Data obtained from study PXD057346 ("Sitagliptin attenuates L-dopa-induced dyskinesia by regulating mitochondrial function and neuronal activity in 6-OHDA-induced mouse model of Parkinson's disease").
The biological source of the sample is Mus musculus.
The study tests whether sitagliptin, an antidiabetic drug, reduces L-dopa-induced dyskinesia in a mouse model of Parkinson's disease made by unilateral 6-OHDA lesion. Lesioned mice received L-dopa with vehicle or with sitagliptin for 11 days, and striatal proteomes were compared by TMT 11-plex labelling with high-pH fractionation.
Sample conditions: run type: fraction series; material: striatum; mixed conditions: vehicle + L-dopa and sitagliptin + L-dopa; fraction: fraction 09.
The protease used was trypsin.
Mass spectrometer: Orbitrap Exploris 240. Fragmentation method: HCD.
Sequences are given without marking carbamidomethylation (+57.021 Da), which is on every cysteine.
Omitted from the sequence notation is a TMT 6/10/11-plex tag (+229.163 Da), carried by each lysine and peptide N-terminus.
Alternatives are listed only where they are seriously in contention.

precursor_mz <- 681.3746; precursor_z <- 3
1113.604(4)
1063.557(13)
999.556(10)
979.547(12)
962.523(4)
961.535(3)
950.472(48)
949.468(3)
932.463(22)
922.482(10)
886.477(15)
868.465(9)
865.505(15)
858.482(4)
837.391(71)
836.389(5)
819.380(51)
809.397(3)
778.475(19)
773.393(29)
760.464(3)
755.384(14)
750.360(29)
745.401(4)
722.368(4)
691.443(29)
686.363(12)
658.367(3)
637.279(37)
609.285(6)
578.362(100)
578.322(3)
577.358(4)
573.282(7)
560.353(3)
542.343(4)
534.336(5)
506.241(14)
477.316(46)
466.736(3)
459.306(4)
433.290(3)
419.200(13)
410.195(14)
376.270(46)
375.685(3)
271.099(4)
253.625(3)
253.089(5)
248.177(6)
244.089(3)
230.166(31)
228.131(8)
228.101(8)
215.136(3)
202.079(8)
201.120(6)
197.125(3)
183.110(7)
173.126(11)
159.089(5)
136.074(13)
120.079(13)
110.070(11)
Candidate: EM[+15.9949]MLSIINSSITTK (almost certain, 98%)
Modified residues: oxidation on M2; Chemical formula: C82[13C]8H158N18[15N]2O28S2; Error: -9.1 ppm; Bonds covered: 12 of 13; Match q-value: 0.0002; Protein: T-complex protein 1 subunit gamma (Cct3, P80318); Position in protein: 150-163; Taxon: Mus musculus; Observed mass: 2041.102 Da; Residues the ladder does not order: E1-M2
Ions assigned:
  173.126 internal-LS-CO
  183.110 internal-LS-H2O
  197.125 internal-IT-H2O
  201.120 internal-LS
  202.079 internal-NS
  215.136 internal-IT
  228.131 internal-IN
  230.166 intact tag
  376.270 y1
  459.306 y2-H2O
  477.316 y2
  506.241 b2
  560.353 y3-H2O
  573.282 b3-CH4SO
  578.362 y3
  609.285 a3
  637.279 b3
  686.363 b4-CH4SO
  691.443 y4
  722.368 a4
  750.360 b4
  760.464 y5-H2O
  773.393 b5-CH4SO
  778.475 y5
  809.397 a5
  819.380 b5-H2O
  837.391 b5
  865.505 y6
  886.477 b6-CH4SO
  922.482 a6
  932.463 b6-H2O
  950.472 b6
  961.535 y7-H2O
  962.523 y7-NH3
  979.547 y7
  999.556 b7-CH4SO
  1063.557 b7
  1113.604 b8-CH4SO